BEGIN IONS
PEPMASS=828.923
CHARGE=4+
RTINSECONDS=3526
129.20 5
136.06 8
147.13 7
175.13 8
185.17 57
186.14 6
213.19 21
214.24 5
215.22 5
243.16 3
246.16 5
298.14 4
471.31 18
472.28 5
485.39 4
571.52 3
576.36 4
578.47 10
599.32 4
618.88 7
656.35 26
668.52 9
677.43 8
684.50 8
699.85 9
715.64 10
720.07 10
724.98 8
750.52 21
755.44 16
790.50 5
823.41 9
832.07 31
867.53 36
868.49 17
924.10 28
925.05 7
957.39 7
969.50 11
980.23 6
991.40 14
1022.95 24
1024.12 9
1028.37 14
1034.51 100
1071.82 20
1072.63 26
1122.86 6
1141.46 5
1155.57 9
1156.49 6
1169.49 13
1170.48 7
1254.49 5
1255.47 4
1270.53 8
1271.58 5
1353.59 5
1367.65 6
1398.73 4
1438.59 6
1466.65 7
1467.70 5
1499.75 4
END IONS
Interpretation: VLEN(-17.03)AEGDRTTPSIIAYTQDGETLVGQPAKR
Posterior probability: 65%
Alternatives: none
Observed mass: 3311.663 Da
Peak annotations: 175.13 y1, 471.31 y4, 599.32 y5, 656.35 y6, 755.44 y7, 868.49 y8, 969.50 y9, 485.39 y9 2+, 1155.57 y11, 578.47 y11 2+, 1398.73 y13, 699.85 y13 2+, 1499.75 y14, 750.52 y14 2+, 832.07 y15 2+, 867.53 y16 2+, 924.10 y17 2+, 1072.63 y20 2+, 715.64 y20 3+, 991.40 y28 3+, 1034.51 y29 3+, 213.19 b2, 1169.49 b11, 1353.59 b13, 1466.65 b14, 790.50 b15 2+, 724.98 b14-H2O 2+, 185.17 a2, 823.41 y15-NH3 2+ or y15-H2O 2+, 136.06 imm. Y, 472.28 y4 M+1, 1156.49 y11 M+1, 1170.48 b11 M+1, 1467.70 b14 M+1

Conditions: enzyme=trypsin. The instrument in this experiment was Orbitrap Fusion; ions were fragmented by HCD. The fragment scans are low resolution (about ±0.5 m/z).